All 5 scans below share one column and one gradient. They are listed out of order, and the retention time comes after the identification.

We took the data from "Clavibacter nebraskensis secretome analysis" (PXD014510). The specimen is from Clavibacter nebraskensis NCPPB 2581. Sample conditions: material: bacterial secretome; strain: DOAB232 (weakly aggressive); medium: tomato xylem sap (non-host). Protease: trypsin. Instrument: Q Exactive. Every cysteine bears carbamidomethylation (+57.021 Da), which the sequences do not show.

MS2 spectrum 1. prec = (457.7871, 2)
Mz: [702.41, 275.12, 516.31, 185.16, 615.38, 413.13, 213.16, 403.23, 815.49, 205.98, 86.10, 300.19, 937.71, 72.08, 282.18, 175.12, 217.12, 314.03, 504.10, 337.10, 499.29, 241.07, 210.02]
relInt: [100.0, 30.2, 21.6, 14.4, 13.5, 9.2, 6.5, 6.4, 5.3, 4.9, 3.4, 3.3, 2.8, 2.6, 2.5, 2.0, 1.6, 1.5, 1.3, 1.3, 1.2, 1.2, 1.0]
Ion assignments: 175.12 [y(1)+], 403.23 [y(3)+], 516.31 [y(4)+], 615.38 [y(5)+], 702.41 [y(6)+], 815.49 [y(7)+], 213.16 [b(2)+], 300.19 [b(3)+], 499.29 [y(4)-NH3+], 282.18 [b(3)-H2O+], 185.16 [a(2)+], 72.08 [Imm-V], 86.10 [Imm-L/I]
Candidate peptides:
1. VLSVLVER (0.99)
Retention time: 38.0 min

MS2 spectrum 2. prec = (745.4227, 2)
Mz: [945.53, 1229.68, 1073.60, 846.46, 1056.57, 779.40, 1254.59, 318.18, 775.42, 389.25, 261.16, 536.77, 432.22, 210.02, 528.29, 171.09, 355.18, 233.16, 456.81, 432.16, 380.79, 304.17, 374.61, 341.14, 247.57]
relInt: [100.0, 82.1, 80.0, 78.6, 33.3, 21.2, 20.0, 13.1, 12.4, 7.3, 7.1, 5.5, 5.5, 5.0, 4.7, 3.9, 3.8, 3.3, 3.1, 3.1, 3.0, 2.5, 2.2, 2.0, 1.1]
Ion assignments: 775.42 [y(7)+], 846.46 [y(8)+], 945.53 [y(9)+], 1073.60 [y(10)+], 261.16 [b(2)+], 318.18 [b(3)+], 1229.68 [b(12)+], 1056.57 [y(10)-NH3+], 528.29 [y(10)-H2O++], 233.16 [a(2)+], 304.17 [int(FGV)], 432.22 [int(FGVQ)]
Candidate peptides:
1. IFGVQVASVNTLNK (0.99)
Retention time: 46.2 min

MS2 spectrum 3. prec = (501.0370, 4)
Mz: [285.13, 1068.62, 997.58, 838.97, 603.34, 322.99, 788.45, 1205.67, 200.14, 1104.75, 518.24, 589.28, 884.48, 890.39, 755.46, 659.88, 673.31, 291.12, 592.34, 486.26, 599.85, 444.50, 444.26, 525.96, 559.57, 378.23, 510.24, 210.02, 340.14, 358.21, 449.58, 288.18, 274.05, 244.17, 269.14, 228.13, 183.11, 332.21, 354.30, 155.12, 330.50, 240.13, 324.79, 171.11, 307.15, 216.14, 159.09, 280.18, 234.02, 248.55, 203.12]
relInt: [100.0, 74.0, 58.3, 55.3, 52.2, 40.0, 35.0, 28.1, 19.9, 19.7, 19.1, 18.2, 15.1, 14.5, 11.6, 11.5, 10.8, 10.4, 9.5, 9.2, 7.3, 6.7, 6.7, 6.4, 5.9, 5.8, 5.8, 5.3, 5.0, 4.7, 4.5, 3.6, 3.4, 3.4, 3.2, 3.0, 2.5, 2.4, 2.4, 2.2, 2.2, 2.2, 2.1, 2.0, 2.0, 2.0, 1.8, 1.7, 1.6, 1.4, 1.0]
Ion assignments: 486.26 [y(6)+], 755.46 [y(8)+], 378.23 [y(8)++], 884.48 [y(9)+], 997.58 [y(10)+], 1068.62 [y(11)+], 1205.67 [y(12)+], 603.34 [y(12)++], 659.88 [y(13)++], 788.45 [y(16)++], 525.96 [y(16)+++], 838.97 [y(17)++], 444.26 [y(18)++++], 228.13 [b(2)+], 200.14 [a(2)+], 444.50 [y(18)++++ 13C]
Candidate peptides:
1. NIPTGTVIHAIELRPGGGAK (0.99)
Retention time: 44.3 min

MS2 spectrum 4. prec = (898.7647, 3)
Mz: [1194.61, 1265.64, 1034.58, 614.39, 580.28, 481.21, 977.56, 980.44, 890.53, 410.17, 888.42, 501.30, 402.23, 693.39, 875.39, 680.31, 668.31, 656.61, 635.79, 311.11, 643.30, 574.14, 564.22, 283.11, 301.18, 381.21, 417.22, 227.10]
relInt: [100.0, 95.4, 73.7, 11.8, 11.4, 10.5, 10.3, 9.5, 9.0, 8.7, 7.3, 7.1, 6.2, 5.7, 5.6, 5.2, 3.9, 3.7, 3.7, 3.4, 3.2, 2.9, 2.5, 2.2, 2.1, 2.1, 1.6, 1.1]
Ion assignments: 301.18 [y(3)+], 402.23 [y(4)+], 501.30 [y(5)+], 614.39 [y(6)+], 890.53 [y(8)+], 977.56 [y(9)+], 1034.58 [y(10)+], 1194.61 [y(11)+], 1265.64 [y(12)+], 311.11 [b(2)+], 410.17 [b(3)+], 481.21 [b(4)+], 580.28 [b(5)+], 980.44 [b(9)+], 283.11 [a(2)+], 227.10 [int(PE)]
Candidate peptides:
1. M[+15.9949]YVAVSSPEYSGAAACGSYLLVTGPK (0.99)
Retention time: 49.8 min

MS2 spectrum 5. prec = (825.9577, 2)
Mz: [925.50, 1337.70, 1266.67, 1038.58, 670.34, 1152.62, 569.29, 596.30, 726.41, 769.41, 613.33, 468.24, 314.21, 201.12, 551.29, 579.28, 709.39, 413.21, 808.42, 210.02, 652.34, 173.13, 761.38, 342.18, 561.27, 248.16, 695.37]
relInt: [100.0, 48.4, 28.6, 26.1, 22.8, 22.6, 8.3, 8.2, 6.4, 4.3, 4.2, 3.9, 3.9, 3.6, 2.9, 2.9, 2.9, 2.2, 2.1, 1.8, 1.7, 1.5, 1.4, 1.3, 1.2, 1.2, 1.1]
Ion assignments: 248.16 [y(2)+], 468.24 [y(4)+], 569.29 [y(5)+], 670.34 [y(6)+], 769.41 [y(7)+], 925.50 [y(9)+], 1038.58 [y(10)+], 1152.62 [y(11)+], 1266.67 [y(12)+], 1337.70 [y(13)+], 201.12 [b(2)+], 314.21 [b(3)+], 613.33 [b(6)+], 726.41 [b(7)+], 551.29 [y(5)-H2O+], 808.42 [y(8)-H2O+], 596.30 [b(6)-NH3+], 709.39 [b(7)-NH3+], 173.13 [a(2)+], 342.18 [int(NNI)], 413.21 [int(IANN)]
Candidate peptides:
1. SLIANNIVGVTTGYTK (0.99)
Retention time: 48.0 min